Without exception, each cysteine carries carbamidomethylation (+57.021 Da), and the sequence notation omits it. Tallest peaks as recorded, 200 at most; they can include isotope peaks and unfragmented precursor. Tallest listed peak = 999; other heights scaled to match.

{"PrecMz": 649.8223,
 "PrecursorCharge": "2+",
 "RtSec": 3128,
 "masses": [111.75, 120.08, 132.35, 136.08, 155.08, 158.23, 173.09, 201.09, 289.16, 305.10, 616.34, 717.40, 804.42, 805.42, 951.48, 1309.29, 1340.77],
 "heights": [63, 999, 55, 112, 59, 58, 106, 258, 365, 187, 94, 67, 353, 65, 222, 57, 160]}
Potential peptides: {"EAFFSTLVDNR": "high"}
Molecular formula: C58H87N15O19 | Mass error: -0.2 ppm | From protein: ubiquitinyl hydrolase 1 (SMACR_08750, A0A8S9A009) | Location: 842-852
Fragment annotation:
immonium F: 120.08
y2: 289.16
y7: 804.42
b2: 201.09
y8: 951.48
a2: 173.09
y5: 616.34
y6: 717.40
y7 isotope: 805.42

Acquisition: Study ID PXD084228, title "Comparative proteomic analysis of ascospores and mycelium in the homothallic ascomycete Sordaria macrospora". The sample was taken from Sordaria macrospora. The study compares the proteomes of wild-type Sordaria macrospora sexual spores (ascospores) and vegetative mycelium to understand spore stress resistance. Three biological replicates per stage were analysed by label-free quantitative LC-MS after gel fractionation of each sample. Experimental condition: genotype: wild type; medium: SWG medium. Proteolytic enzyme: trypsin. For these measurements the instrument was Q Exactive HF and fragmentation was done by HCD.